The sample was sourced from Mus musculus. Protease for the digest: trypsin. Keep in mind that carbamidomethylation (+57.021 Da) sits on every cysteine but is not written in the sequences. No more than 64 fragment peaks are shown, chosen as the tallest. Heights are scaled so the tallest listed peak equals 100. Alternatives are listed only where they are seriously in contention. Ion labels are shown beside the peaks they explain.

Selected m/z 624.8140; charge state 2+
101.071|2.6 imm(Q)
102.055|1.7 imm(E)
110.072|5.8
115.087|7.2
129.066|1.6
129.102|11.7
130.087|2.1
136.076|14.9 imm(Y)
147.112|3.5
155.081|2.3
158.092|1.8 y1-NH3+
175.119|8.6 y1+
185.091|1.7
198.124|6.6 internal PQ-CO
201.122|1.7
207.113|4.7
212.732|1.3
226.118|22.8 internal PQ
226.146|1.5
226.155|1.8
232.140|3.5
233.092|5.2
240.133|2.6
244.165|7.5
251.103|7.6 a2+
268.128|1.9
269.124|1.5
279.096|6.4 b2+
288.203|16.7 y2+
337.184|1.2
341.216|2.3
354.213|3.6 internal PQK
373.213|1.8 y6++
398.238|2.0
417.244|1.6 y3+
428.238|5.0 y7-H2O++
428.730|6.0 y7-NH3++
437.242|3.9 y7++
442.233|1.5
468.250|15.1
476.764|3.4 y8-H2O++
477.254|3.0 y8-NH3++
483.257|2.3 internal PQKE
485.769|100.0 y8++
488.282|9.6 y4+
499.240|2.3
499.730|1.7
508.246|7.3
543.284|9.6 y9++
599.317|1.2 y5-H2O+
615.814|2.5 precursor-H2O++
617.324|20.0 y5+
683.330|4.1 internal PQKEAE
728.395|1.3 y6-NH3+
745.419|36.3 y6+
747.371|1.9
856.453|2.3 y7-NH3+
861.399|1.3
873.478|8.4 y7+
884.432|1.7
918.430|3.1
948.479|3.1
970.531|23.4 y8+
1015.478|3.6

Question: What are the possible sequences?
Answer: YDPQKEAELR [99%]

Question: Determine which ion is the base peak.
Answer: Assignment for m/z 485.769: y8++, i.e. the last 8 residues (PQKEAELR), charge 2+.